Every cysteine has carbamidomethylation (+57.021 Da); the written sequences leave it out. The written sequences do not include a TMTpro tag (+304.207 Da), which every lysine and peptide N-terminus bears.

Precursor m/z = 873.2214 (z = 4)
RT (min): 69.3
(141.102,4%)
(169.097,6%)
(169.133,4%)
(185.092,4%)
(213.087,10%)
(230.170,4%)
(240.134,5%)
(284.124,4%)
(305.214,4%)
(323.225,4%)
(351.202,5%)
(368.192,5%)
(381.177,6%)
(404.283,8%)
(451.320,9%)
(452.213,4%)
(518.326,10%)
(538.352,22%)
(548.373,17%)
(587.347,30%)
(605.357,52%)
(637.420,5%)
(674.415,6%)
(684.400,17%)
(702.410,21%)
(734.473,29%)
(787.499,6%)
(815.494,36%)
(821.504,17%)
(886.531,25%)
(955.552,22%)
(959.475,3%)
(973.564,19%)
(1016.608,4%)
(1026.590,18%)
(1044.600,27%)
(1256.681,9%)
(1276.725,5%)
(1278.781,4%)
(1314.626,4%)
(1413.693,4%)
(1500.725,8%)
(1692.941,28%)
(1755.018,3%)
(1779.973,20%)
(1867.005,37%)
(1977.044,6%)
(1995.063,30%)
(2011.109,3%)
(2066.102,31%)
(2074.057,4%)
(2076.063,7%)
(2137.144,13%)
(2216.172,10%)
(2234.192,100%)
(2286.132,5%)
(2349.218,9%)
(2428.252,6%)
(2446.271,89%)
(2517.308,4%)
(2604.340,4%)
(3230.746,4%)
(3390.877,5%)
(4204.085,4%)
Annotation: internal AP-CO = 141.102; internal AP = 169.097; internal SP = 185.092; internal PD = 213.087; internal PAA = 240.134; internal APD = 284.124; tag ion = 305.214; internal PAAQ = 368.192; internal APDP = 381.177; b1 = 404.283; y1 = 451.320; internal PDPAA = 452.213; b2 = 518.326; y2 = 538.352; b3-H2O = 587.347; b3 = 605.357; y3 = 637.420; a4 = 674.415; b4-H2O = 684.400; b4 = 702.410; y4 = 734.473; a5 = 787.499; b5 = 815.494; y5 = 821.504; b6 = 886.531; b7-H2O = 955.552; b7 = 973.564; a8 = 1016.608; b8-H2O = 1026.590; b8 = 1044.600; b10 = 1256.681; y9 = 1276.725; y12 = 1692.941; y13 = 1779.973; y14 = 1867.005; y15-H2O = 1977.044; y15 = 1995.063; y16 = 2066.102; y17 = 2137.144; y18-H2O = 2216.172; y18 = 2234.192; y19 = 2349.218; y20-H2O = 2428.252; y20 = 2446.271; y21 = 2517.308; y22 = 2604.340
Suggested sequence: VNSPLASAPDPAAQSSPYRPQMVSPVSK
Assignment confidence: 99%
Alternative assignments: none
Molecular formula: C141[13C]14H251N37[15N]4O47S
Protein's organism: Rattus norvegicus
Order not fixed by the main ion series: P17-R19, P20-V23

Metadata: The sample originates from Rattus norvegicus. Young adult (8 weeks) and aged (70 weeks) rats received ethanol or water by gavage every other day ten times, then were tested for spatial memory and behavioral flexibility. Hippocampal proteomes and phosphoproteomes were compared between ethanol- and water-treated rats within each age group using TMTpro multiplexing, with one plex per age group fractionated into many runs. Experimental condition: material: hippocampus; time: aged (70 weeks old at start); tmt mix: ethanol gavage and water gavage rats; fraction: 10. Digestion was done with trypsin. Spectrometer: Q Exactive HF.